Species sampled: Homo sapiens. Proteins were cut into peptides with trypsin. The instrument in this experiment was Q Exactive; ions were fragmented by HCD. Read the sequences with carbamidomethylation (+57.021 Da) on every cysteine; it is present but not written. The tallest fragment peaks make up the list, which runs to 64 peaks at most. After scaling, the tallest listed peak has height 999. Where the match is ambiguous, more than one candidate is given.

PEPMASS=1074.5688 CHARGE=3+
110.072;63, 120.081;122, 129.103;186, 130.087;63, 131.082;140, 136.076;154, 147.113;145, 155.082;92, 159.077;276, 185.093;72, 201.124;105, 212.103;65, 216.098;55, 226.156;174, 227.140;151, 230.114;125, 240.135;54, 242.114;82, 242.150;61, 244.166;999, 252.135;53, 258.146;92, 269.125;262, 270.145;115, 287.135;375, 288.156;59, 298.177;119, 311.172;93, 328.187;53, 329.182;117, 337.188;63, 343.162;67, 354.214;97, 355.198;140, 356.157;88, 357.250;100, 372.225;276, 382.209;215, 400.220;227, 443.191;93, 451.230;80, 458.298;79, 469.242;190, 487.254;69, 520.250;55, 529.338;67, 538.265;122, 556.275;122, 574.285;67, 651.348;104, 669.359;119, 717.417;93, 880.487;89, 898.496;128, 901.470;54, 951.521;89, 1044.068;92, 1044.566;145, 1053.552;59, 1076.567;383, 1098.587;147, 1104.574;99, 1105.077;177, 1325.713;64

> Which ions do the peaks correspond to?
147.113 [y1 +K], 244.166 [y2 +P], 357.250 [y3 +I], 458.298 [y4 +T], 529.338 [y5 +A], 717.417 [y7 +ST], 880.487 [y8 +Y], 951.521 [y9 +A], 1098.587 [y10 +F], 1325.713 [y12 +QV], 1104.574 [y19^2], 159.077 [b2 +SA], 230.114 [b3 +A], 287.135 [b4 +G], 400.220 [b5 +L], 487.254 [b6 +S], 574.285 [b7 +S], 901.470 [b10 +LVD], 129.103 [y1-H2O], 130.087 [y1-NH3], 226.156 [y2-H2O], 227.140 [y2-NH3], 212.103 [b3-H2O], 269.125 [b4-H2O], 382.209 [b5-H2O], 469.242 [b6-H2O], 556.275 [b7-H2O], 669.359 [b8-H2O], 1053.552 [b12-H2O], 131.082 [a2], 372.225 [a5], 155.082 [int GP], 201.124 [int LS], 240.135 [int GLS-H2O], 242.150 [int AGL], 252.135 [int GPP], 258.146 [int GLS], 270.145 [int LSS-H2O], 288.156 [int LSS], 328.187 [int LVD], 329.182 [int AGLS], 120.081 [immonium F], 136.076 [immonium Y], 1105.077 [y19^2 isotope]

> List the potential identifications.
1. SAAGLSSLVDLGPPLM[Oxidation]EK[GG]QVFAYSTATIPK [99%]

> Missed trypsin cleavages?
None.

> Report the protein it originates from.
Sickle tail protein homolog (KIAA1217, Q5T5P2), residues 526 to 555.

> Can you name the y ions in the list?
y1, y2, y3, y4, y5, y7, y8, y9, y10, y12 and y19.